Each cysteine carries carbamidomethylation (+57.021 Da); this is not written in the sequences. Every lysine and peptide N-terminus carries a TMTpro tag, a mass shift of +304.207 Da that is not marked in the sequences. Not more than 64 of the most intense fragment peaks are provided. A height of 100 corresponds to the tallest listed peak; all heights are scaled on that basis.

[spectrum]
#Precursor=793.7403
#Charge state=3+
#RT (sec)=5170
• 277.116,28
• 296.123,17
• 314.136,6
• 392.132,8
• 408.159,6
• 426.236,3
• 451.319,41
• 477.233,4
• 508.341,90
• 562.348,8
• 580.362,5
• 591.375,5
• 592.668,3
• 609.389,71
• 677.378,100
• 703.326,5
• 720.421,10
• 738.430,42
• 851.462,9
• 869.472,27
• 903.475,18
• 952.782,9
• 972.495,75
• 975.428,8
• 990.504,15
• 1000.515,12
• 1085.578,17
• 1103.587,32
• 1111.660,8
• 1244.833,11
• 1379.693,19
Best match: GSLDPESIFEMMETGK - secure, 99%
Modified residues: only the fixed ones | Molecular formula: C91[13C]14H169N19[15N]4O34S2 | Theoretical neutral mass: 2378.1995 Da | Error: -0.2 ppm | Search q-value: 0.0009 | Precursor neutral mass: 2378.199 Da
Assigned peaks: 677.378 (b4) | 508.341 (y2) | 972.495 (b7-H2O) | 609.389 (y3) | 738.430 (y4) | 451.319 (y1) | 1103.587 (b8) | 277.116 (FE internal) | 869.472 (y5) | 1379.693 (b10) | 903.475 (b6) | 296.123 (PES-H2O internal) | 1085.578 (b8-H2O) | 990.504 (b7) | 1000.515 (y6) | 720.421 (y4-H2O) | 851.462 (y5-H2O) | 392.132 (EMM internal) | 562.348 (b3) | 408.159 (FEM internal) | 314.136 (PES internal) | 703.326 (PESIFE internal) | 591.375 (y3-H2O) | 477.233 (ESIF internal) | 426.236 (y5-H2O(2+))

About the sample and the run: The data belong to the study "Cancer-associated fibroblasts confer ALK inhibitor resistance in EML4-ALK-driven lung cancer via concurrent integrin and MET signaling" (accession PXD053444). Taxonomy: Homo sapiens. Recorded for this sample: run type: fraction series; extract: whole proteome (no phospho-enrichment); tmt channels: vehicle (DMSO) or ALK inhibitor (AL1), monoculture or coculture with fibroblasts, 4 replicates each; fraction: 16. Digestion: trypsin. Spectrometer: Q Exactive.